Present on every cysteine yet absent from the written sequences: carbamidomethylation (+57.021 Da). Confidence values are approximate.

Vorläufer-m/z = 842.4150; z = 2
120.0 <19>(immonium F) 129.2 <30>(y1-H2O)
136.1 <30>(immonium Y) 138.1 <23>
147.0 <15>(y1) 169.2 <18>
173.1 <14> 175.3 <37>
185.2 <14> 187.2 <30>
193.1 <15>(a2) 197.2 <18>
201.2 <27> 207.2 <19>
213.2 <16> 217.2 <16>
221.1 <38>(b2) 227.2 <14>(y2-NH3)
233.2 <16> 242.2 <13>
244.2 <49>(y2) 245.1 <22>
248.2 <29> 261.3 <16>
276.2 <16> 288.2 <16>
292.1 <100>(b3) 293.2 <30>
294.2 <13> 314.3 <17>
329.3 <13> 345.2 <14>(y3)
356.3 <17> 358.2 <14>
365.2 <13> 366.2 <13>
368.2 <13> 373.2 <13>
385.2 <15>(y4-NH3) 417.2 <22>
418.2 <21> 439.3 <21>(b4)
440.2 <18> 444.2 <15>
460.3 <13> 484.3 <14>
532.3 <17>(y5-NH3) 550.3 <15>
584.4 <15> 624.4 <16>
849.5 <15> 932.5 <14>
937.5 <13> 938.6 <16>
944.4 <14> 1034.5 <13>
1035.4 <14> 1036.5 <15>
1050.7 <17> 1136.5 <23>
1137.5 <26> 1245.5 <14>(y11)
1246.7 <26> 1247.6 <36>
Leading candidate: GYAM[+15.9949]PVLCNLFGTPK (highly likely, 85%)
Modified residues: oxidation on M4
Monoisotopic mass: 1682.8160 Da
Precursor mass error: -0.3 ppm
Intensity explained: 30%
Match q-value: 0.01
Precursor neutral mass: 1682.815 Da
Residues whose order the peaks leave open: G1-Y2, P5-G12

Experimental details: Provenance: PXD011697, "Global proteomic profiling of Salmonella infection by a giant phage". Species: Salmonella phage SPN3US. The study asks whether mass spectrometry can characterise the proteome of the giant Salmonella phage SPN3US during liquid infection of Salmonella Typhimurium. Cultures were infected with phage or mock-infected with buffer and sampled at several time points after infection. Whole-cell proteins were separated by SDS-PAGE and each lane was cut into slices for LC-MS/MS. The enzyme used for digestion was trypsin. The instrument in this experiment was Orbitrap Fusion Lumos. Fragment tolerance: 0.5 m/z.